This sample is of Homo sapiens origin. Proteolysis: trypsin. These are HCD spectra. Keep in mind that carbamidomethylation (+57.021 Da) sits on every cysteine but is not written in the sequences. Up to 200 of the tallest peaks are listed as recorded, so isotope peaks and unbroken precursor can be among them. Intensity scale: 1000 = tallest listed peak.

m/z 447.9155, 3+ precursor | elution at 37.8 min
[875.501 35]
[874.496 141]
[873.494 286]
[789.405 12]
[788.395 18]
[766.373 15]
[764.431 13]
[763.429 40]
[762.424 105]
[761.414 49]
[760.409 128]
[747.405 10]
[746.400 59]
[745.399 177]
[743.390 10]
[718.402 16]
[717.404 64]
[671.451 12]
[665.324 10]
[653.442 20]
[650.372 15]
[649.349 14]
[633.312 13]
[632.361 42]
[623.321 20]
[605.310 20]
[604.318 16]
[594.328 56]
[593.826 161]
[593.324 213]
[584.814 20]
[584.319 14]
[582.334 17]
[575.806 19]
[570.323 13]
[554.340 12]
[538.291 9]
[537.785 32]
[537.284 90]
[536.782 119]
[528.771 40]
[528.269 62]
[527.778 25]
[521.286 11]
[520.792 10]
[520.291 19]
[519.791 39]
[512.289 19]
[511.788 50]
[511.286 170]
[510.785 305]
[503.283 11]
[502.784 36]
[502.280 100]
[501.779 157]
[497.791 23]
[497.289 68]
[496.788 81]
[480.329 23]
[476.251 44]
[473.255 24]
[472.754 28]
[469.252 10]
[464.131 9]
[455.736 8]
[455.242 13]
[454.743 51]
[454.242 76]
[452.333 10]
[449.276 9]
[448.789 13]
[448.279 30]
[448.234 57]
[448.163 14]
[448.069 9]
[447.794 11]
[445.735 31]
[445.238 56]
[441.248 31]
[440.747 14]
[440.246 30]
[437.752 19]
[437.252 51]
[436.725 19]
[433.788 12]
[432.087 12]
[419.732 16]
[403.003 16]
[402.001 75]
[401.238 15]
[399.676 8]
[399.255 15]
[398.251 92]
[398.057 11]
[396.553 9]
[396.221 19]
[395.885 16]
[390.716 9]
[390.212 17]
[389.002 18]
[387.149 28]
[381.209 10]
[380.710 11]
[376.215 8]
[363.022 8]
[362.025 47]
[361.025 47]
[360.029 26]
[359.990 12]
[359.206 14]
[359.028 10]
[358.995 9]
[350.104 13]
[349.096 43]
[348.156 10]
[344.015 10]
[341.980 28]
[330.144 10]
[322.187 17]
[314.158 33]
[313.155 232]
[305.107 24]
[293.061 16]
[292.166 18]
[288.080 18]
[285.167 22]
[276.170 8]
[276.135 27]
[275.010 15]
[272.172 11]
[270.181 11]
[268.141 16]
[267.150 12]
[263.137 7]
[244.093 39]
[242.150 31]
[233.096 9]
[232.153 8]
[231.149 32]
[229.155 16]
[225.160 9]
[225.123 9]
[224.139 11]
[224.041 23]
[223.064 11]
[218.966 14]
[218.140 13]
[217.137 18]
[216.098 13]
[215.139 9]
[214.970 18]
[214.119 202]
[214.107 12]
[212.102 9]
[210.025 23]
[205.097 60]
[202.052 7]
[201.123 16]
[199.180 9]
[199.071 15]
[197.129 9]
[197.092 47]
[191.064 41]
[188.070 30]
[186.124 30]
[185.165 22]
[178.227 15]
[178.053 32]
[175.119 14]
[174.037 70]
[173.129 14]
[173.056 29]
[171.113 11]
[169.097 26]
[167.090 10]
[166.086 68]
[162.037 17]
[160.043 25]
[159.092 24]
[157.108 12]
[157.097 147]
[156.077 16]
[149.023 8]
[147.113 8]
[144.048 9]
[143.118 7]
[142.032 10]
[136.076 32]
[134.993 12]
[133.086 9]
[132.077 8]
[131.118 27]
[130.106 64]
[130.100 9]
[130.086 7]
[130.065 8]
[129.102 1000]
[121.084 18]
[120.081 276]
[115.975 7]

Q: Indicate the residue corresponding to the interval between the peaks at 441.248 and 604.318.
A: They sit 163.070 apart, and that matches tyrosine (Y) (residue mass 163.063).

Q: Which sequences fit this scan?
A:
1) GVLQRPSYKFF (prob. 99%)

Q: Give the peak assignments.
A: 166.09 y1, 313.16 y2, 441.25 y3, 604.32 y4, 788.40 y6, 472.75 y7²⁺, 536.78 y8²⁺, 593.32 y9²⁺, 395.89 y9³⁺, 157.10 b2, 270.18 b3, 554.34 b5, 527.78 y8-H2O²⁺, 528.27 y8-NH3²⁺, 584.32 y9-H2O²⁺, 584.81 y9-NH3²⁺, 129.10 a2, 330.14 int(PSY-H2O), 348.16 int(PSY), 398.25 int(LQR), 469.25 int(QRPS), 476.25 int(PSYK), 623.32 int(PSYKF), 120.08 imm. F, 136.08 imm. Y, 121.08 imm. F iso1, 167.09 y1 iso1, 314.16 y2 iso1, 396.22 y9³⁺ iso1, 396.55 y9³⁺ iso2, 399.26 int(LQR) iso1, 473.26 y7²⁺ iso1, 528.77 y8-NH3²⁺ iso1, 537.28 y8²⁺ iso1, 537.79 y8²⁺ iso2, 538.29 y8²⁺ iso3, 593.83 y9²⁺ iso1, 594.33 y9²⁺ iso2, 789.41 y6 iso1